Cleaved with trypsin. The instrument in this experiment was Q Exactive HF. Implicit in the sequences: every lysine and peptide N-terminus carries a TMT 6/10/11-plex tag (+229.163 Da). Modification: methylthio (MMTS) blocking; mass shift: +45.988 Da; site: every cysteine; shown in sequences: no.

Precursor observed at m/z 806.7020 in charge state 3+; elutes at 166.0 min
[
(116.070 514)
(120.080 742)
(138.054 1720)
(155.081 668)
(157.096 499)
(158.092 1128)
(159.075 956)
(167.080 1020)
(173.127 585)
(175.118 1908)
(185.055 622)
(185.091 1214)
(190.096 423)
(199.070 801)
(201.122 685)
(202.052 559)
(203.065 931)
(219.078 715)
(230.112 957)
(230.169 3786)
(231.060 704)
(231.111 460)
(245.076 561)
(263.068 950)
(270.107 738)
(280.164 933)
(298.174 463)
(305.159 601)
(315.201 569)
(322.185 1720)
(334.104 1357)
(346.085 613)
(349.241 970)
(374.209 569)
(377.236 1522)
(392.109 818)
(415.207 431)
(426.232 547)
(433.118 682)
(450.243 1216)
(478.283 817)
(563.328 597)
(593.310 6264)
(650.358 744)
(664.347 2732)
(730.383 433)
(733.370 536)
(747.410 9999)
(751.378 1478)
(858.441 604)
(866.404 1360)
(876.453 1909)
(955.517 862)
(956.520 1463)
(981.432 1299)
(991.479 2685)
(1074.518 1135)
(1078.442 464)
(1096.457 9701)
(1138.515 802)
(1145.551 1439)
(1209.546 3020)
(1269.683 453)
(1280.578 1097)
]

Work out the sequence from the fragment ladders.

The 3+ precursor ion, m/z 806.7020, has neutral mass 2417.084 Da.

The y-ion series, read from the C-terminus, with a start of 19.018 (water plus a proton):
y1 175.118: +156.100 = R
y2 322.185: +147.067 = F
y3 450.243: +128.058 = Q
y4 563.328: +113.085 = L/I
y5 650.358: +87.030 = S
y6 747.410: +97.052 = P
y7 876.453: +129.043 = E
y8 991.479: +115.026 = D
y9 1138.515: +147.036 = M(+15.99)
The gap from the last y ion to the whole peptide (MH+) is 1279.58, which corresponds to a gap, not read here

b ions, from the N-terminus, starting at a proton (1.007):
b1 377.236: +376.229 = F with the terminal +229.16
b2 478.283: +101.047 = T
b3 593.310: +115.027 = D
b4 664.347: +71.037 = A
b5 751.378: +87.031 = S
b6 866.404: +115.026 = D
b7 981.432: +115.028 = D
b8 1096.457: +115.025 = D
b9 1209.546: +113.089 = L/I
b10 1280.578: +71.032 = A

Calculated mass 2417.090 Da; matched peptide FTDASDDDIAM[Oxidation]DEPSLQFR. The steps do not tell L from I, so the letters chosen there are not shown by the ladders.

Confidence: secure
Fragment annotation:
- y(6), 747.41
- b(8), 1096.46
- b(3), 593.31
- cleaved tag, 230.17
- b(9), 1209.55
- b(4), 664.35
- y(8), 991.48
- y(7), 876.45
- y(1), 175.12
- y(2), 322.19
- b(1), 377.24
- b(5), 751.38
- y(10)-CH4SO, 1145.55
- b(6), 866.40
- internal AM[Oxidation]D, 334.10
- b(7), 981.43
- y(3), 450.24
- internal PS, 185.09
- y(9)-CH4SO, 1074.52
- y(1)-NH3, 158.09
- b(10), 1280.58
- internal PS-H2O, 167.08
- a(1), 349.24
- internal AS, 159.08
- internal M[Oxidation]D, 263.07
- internal PSL-H2O, 280.16
- internal SD, 203.07
- internal M[Oxidation]DE, 392.11
- b(2), 478.28
- y(9), 1138.52
- y(5), 650.36
- Imm-F, 120.08
- internal AM[Oxidation], 219.08
- internal DD, 231.06
- internal SL, 201.12
- internal SDDD, 433.12
- internal SD-H2O, 185.06
- internal DDD, 346.09
- y(7)-H2O, 858.44
- y(2)-NH3, 305.16
- y(4), 563.33
- internal SL-CO, 173.13
- y(6)++, 374.21
- internal DE, 245.08
- internal PSLQ, 426.23
- b(5)-H2O, 733.37
- internal PS-CO, 157.10
- b(8)-H2O, 1078.44
- internal PSL, 298.17
- y(6)-NH3, 730.38